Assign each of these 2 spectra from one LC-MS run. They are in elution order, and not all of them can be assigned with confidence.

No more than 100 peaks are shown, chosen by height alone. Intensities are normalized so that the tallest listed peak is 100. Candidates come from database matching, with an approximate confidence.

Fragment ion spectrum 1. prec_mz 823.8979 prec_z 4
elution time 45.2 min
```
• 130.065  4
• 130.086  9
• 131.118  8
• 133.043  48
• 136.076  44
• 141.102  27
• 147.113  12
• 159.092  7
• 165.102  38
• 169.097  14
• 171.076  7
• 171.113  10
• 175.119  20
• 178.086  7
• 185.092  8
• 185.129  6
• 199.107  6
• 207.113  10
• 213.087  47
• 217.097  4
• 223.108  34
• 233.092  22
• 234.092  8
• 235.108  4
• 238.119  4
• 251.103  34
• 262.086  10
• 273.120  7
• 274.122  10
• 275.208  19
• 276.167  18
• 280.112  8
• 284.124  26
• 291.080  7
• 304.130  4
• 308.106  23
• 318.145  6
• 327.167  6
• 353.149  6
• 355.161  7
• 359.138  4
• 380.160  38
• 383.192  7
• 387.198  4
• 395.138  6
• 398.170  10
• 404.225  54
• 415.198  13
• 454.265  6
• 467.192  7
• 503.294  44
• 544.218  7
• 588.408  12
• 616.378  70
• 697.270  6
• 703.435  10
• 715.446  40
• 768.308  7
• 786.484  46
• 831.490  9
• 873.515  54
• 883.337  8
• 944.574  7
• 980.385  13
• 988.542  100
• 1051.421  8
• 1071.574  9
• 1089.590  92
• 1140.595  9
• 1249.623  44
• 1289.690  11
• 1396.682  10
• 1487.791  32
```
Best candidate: unidentified
Part of the spectrum fits: YSFC[Carbamidomethyl]TDSAVLVQTR, charge 2, m/z 823.90; its peaks: 175.119 y1, 251.103 b2, 276.167 y2, 398.170 b3, 404.225 y3, 503.294 y4, 616.378 y5, 715.446 y6, 786.484 y7, 873.515 y8, 988.542 y9, 1089.590 y10, 1249.623 y11, 1396.682 y12

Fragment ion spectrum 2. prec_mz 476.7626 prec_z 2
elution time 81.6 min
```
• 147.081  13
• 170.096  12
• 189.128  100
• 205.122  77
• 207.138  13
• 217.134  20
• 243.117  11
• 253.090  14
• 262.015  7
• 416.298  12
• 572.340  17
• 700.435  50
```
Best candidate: DHKLPNTK
Certainty: possible, 55%
Peak identities: 253.090 b2, 572.340 y5, 700.435 y6

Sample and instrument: Sample origin: Equus caballus. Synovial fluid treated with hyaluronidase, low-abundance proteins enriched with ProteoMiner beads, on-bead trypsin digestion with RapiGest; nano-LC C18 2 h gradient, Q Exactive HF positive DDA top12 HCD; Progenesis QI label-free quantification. The sample: material: synovial fluid; health: osteoarthritis; extract: ProteoMiner low-abundance protein enrichment, on-bead tryptic digest. The digest was prepared with trypsin.